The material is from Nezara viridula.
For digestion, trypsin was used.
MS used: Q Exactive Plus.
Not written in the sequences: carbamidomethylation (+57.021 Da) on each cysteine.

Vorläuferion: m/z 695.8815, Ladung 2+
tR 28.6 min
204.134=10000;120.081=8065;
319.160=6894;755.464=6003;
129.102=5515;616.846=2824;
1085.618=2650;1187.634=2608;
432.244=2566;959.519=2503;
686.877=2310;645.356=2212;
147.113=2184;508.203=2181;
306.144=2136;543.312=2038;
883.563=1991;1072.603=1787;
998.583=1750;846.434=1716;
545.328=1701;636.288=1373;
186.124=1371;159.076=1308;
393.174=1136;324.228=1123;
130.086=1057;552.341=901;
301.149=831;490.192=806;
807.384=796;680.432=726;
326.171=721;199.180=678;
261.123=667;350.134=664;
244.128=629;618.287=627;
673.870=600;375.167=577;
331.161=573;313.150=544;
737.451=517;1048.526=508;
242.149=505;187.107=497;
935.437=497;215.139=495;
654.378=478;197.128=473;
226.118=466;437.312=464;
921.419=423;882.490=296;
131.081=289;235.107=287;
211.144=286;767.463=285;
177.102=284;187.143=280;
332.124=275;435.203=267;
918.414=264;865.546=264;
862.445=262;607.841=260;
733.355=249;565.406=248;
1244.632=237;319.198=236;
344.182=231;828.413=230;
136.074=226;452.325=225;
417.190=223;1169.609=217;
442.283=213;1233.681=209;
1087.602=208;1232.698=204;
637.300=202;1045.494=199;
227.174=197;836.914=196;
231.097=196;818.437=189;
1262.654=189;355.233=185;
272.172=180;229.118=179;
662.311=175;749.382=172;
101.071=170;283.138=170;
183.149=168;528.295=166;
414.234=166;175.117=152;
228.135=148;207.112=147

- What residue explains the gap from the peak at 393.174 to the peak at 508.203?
  A residue mass of 115.027, that of aspartate (D), matches the observed gap of 115.029.

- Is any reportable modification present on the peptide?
  Nope.

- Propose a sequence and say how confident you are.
  TGFSDKPILIDGK (confidence 99%)

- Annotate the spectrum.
  147.113 y1 | 204.134 y2 | 319.160 y3 | 432.244 y4 | 545.328 y5 | 755.464 y7 | 883.563 y8 | 442.283 y8^2+ | 998.583 y9 | 1085.618 y10 | 543.312 y10^2+ | 616.846 y11^2+ | 645.356 y12^2+ | 159.076 b2 | 306.144 b3 | 393.174 b4 | 508.203 b5 | 733.355 b7 | 846.434 b8 | 959.519 b9 | 1072.603 b10 | 1187.634 b11 | 129.102 y1-H2O | 130.086 y1-NH3 | 186.124 y2-H2O | 187.107 y2-NH3 | 301.149 y3-H2O | 414.234 y4-H2O | 737.451 y7-H2O | 865.546 y8-H2O | 607.841 y11-H2O^2+ | 375.167 b4-H2O | 490.192 b5-H2O | 618.287 b6-H2O | 1169.609 b11-H2O | 131.081 a2 | 818.437 a8 | 686.877 precursor-H2O^2+ | 183.149 int. PI-CO | 199.180 int. IL-CO | 207.112 int. FS-CO | 211.144 int. PI | 227.174 int. IL | 229.118 int. ID | 235.107 int. FS | 244.128 int. DK | 313.150 int. SDK-H2O | 324.228 int. PIL | 331.161 int. SDK | 332.124 int. FSD-H2O | 350.134 int. FSD | 437.312 int. PILI | 452.325 int. KPIL | 552.341 int. PILID | 120.081 imm(F)
Looks chimeric with: LTELQMQIQCK/2 at m/z 696.35, with 215.139 b2 | 344.182 b3 | 435.203 y3 | 807.384 y6 | 935.437 y7 | 1048.526 y8